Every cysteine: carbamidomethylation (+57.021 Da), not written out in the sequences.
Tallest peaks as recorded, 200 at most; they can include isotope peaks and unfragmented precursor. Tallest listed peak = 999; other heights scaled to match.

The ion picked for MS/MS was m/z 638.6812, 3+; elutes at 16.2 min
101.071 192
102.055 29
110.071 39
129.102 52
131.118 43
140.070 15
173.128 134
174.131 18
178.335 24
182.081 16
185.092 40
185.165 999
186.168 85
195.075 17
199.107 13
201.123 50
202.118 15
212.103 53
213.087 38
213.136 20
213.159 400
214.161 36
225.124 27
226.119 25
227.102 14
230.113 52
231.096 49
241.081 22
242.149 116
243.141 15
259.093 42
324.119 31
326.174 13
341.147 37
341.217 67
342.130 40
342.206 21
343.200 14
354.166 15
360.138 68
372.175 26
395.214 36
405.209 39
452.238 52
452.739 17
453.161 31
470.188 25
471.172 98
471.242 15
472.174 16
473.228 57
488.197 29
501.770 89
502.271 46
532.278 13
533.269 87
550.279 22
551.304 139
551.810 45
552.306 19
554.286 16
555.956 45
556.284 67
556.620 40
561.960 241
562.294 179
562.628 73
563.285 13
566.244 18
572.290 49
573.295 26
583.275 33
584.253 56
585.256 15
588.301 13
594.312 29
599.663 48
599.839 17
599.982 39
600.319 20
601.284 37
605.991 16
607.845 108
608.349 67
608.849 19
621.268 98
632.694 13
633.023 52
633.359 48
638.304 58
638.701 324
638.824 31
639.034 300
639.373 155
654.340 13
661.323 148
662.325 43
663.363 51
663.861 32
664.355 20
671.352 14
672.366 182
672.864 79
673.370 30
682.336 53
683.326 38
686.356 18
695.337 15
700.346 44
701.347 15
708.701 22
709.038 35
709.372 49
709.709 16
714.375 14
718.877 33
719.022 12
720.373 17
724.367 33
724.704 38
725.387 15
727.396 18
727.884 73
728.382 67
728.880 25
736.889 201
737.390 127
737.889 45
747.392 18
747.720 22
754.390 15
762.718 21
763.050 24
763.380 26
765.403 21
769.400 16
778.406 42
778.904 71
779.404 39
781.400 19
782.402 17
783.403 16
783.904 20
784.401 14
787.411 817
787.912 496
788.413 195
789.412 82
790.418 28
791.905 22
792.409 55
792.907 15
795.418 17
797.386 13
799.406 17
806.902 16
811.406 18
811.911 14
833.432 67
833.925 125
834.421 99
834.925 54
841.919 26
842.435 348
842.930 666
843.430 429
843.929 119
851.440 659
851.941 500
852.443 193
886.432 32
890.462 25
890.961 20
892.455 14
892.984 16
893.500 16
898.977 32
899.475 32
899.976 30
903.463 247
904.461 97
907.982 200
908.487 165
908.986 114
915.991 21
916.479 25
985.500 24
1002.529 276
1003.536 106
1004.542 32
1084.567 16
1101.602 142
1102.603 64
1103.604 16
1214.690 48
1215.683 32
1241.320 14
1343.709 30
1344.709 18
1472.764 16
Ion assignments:
185.165	a2
787.411	y13 2+
842.930	y14-NH3 2+
851.440	y14 2+
851.941	y14 2+ M+1
787.912	y13 2+ M+1
843.430	y14-NH3 2+ M+1
213.159	b2
842.435	y14-H2O 2+
1002.529	y8
903.463	y7
736.889	y12 2+
907.982	y15 2+
788.413	y13 2+ M+2
852.443	y14 2+ M+2
101.071	imm Q
672.366	y11 2+
908.487	y15 2+ M+1
661.323	y5
1101.602	y9
551.304	y9 2+
737.390	y12 2+ M+1
843.929	y14-NH3 2+ M+2
242.149	LQ internal
908.986	y15 2+ M+2
607.845	y10 2+
1003.536	y8 M+1
904.461	y7 M+1
501.770	y8 2+
533.269	y4
186.168	a2 M+1
672.864	y11 2+ M+1
727.884	y12-H2O 2+
778.904	y13-NH3 2+
360.138	TEE internal
341.217	b3
728.382	y12-H2O 2+ M+1
608.349	y10 2+ M+1
1102.603	y9 M+1
682.336	b6-H2O
212.103	QT-H2O internal
452.238	y7 2+
230.113	QT internal
663.363	y11-H2O 2+
231.096	y2-H2O
1214.690	y10
502.271	y8 2+ M+1
551.810	y9 2+ M+1
737.889	y12 2+ M+2
700.346	b6
662.325	y5 M+1
259.093	EE internal
778.406	y13-H2O 2+
342.130	TEE-H2O internal
405.209	y3
779.404	y13-NH3 2+ M+1
683.326	b6-NH3
214.161	b2 M+1
395.214	y6 2+
663.861	y11-H2O 2+ M+1
899.475	y15-H2O 2+ M+1
898.977	y15-H2O 2+
886.432	y7-NH3
1004.542	y8 M+2
1215.683	y10 M+1
673.370	y11 2+ M+2
899.976	y15-H2O 2+ M+2
102.055	y1-H2O
488.197	QTEE internal
372.175	EEL internal
728.880	y12-H2O 2+ M+2
985.500	y8-NH3
241.081	EE-H2O internal
608.849	y10 2+ M+2
552.306	y9 2+ M+2
452.739	y7 2+ M+1
795.418	b7-H2O
554.286	b5-NH3
1472.764	y12
1103.604	y9 M+2
1084.567	y9-NH3
354.166	EEL-H2O internal
202.118	QT-CO internal
471.242	EELV internal
701.347	b6 M+1
343.200	LQT internal
Candidate: VLQTEELVVNKQQRET
ID confidence: near certain
Mods: none | Calculated mass: 1913.0218 Da | Explained intensity: 70% | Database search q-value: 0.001 | Protein: Semenogelin-2 (SEMG2, Q02383) | Protein positions: 195-210 | Species: Homo sapiens | Measured neutral mass: 1913.022 Da | Order taken from the database: R14-T16

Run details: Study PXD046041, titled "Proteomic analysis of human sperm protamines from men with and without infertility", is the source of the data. The biological material was derived from Homo sapiens. Sample conditions: material: sperm; extract: acid-extracted protamines, gel bands of protamine 1 and 2. The proteins had been digested by chymotrypsin. Instrument | Orbitrap Fusion Lumos.